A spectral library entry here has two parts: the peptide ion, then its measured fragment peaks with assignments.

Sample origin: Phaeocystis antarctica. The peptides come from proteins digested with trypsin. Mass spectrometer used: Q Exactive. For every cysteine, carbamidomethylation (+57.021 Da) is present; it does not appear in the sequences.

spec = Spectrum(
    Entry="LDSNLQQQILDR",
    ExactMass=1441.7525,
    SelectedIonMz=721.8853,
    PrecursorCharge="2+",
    mzs=np.array([101.07,102.06,120.08,136.08,175.12,183.11,200.14,201.12,202.08,215.14,229.12,257.12,290.15,298.14,315.17,316.15,317.11,367.16,368.16,385.17,403.23,412.18,413.17,430.19,498.26,515.28,516.32,543.28,627.35,644.37,755.40,772.43,882.47,883.46,900.49,910.46,978.49,1013.58,1127.60,1214.65]),
    intensities=np.array([103,124,172,102,916,212,146,291,312,98,496,105,323,140,168,99,169,114,127,135,507,163,135,211,171,123,317,101,100,378,209,720,132,246,1000,109,119,319,114,187]),
    ion=["Q immonium","","","","y1","","","a2","internal SN","","b2","internal QQ","y2","b3-H2O","internal SNL","b3","internal DSN","","","","y3","b4-H2O","b4-NH3","b4","","a5","y4","b5","y5-NH3","y5","y6-NH3","y6","","y7-NH3","y7","","","y8","","y10"]
)
Posterior probability: 0.99

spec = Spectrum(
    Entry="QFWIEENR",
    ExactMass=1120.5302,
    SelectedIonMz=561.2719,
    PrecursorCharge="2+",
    mzs=np.array([84.04,84.08,86.10,101.07,102.06,110.07,120.08,129.07,129.10,130.09,136.08,143.12,147.11,157.13,159.09,159.11,171.11,173.13,175.12,185.16,187.09,187.11,187.14,197.13,201.12,213.16,215.14,230.13,231.11,233.13,248.14,258.12,261.12,272.17,277.12,289.16,331.20,547.24,660.33,846.41]),
    intensities=np.array([168,213,1000,139,134,160,593,65,329,99,315,113,137,70,319,105,71,82,225,126,64,50,102,61,88,52,93,129,114,83,82,54,56,57,71,72,78,119,112,148]),
    ion=["E-H2O immonium","","L/I immonium","a1","E immonium","","F immonium","","","","","","","","W immonium","","","","y1","","","","","","","","","","","","a2","b2-H2O","","","","y2","","y4","y5","y6"]
)
Posterior probability: 0.99